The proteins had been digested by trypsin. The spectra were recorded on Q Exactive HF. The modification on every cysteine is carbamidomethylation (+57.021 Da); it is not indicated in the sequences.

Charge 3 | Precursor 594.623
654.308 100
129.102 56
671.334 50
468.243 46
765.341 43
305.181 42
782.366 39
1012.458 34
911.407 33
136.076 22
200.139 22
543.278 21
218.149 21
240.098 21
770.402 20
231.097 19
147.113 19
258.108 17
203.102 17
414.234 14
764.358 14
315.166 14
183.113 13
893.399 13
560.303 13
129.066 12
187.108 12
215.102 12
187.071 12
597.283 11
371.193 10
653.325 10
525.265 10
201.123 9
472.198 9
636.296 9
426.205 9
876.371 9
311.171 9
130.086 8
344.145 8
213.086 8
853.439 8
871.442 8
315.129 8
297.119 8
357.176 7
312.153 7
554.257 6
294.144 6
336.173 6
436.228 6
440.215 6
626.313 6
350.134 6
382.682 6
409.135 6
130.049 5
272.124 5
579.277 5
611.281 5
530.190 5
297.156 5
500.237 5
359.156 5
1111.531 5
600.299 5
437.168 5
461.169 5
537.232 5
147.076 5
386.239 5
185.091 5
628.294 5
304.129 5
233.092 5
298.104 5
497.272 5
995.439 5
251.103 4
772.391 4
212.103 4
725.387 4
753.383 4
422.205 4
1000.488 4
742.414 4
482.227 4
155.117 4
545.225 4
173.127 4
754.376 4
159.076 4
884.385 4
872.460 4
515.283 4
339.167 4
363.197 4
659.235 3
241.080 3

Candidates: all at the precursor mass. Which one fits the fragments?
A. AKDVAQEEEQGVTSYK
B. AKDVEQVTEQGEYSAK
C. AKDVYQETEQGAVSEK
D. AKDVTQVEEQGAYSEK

Pick B, AKDVEQVTEQGEYSAK. Counting the matched b and y ions gives 4 for A, 20 for B, 4 for C and 13 for D.

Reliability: 99%
Fragment ions: y1 147.11, y2 218.15, y3 305.18, y4 468.24, y5 597.28, y6 654.31, y7 782.37, y8 911.41, y9 1012.46, y10 1111.53, b2 200.14, b3 315.17, b4 414.23, b5 543.28, b6 671.33, b6(2+) 336.17, b7 770.40, b8 871.44, b8(2+) 436.23, b9 1000.49, y1-H2O 129.10, y1-NH3 130.09, y2-NH3 201.12, y5-H2O 579.28, y6-H2O 636.30, y7-H2O 764.36, y7-NH3 765.34, y7-H2O(2+) 382.68, y8-H2O 893.40, b2-NH3 183.11, b3-H2O 297.16, b5-H2O 525.27, b6-H2O 653.33, b7-NH3 753.38, b8-H2O 853.44, a4 386.24, a5 515.28, int(SA) 159.08, int(GE) 187.07, int(DV-CO) 187.11, int(TE-CO) 203.10, int(TE-H2O) 213.09, int(DV) 215.10, int(TE) 231.10, int(YS-H2O) 233.09, int(EQ-H2O) 240.10, int(YS) 251.10, int(EQ) 258.11, int(EQG-H2O) 297.12, int(EQG) 315.13, int(VEQ-H2O) 339.17, int(DVE) 344.15, int(GEY) 350.13, int(VEQ) 357.18, int(TEQ) 359.16, int(GEYS) 437.17, imm. Y 136.08